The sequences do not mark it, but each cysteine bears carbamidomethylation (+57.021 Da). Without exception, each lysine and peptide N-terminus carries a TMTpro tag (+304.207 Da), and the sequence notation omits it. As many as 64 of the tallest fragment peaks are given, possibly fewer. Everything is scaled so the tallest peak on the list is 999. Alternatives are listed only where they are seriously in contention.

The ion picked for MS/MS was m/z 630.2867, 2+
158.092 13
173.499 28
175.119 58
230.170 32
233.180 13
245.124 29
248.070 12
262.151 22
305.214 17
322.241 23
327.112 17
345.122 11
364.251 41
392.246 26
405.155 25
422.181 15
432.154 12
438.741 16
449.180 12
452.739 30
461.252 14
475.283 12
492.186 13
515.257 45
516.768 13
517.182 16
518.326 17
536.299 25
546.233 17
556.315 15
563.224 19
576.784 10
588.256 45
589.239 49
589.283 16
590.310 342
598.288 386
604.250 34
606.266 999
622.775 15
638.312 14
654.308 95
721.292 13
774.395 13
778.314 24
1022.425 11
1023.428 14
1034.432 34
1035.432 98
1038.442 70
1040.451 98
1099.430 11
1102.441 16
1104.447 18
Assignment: SM[+15.9949]DPSCSR
Match confidence: 0.99
Other possibilities: nothing close
Formula: C42[13C]7H83N13[15N]2O19S2
Monoisotopic mass: 1258.5607 Da
Backbone bonds with an ion: 6 of 7
Source protein: Myeloid-associated differentiation marker (Myadm, Q6VBQ5)
Protein positions: 268-275
Annotation:
175.119	y1
262.151	y2
422.181	y3
606.266	y5
721.292	y6
392.246	b1
654.308	b3
158.092	y1-NH3
245.124	y2-NH3
405.155	y3-NH3
492.186	y4-NH3
588.256	y5-H2O
589.239	y5-NH3
475.283	b2-CH4SO
590.310	b3-CH4SO
774.395	b5-CH4SO
364.251	a1
598.288	prec-CH4SO²⁺
248.070	int. SC
327.112	int. PSC-H2O
345.122	int. PSC
432.154	int. PSCS
305.214	tag ion

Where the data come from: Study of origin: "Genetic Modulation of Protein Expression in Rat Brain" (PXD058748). Organism: Rattus norvegicus. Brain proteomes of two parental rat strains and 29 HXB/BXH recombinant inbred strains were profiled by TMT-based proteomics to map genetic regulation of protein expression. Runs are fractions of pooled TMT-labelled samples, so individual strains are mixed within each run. Conditions of this sample: material: whole brain. Digestion enzyme: trypsin. MS/MS on Orbitrap Fusion, fragmentation by HCD.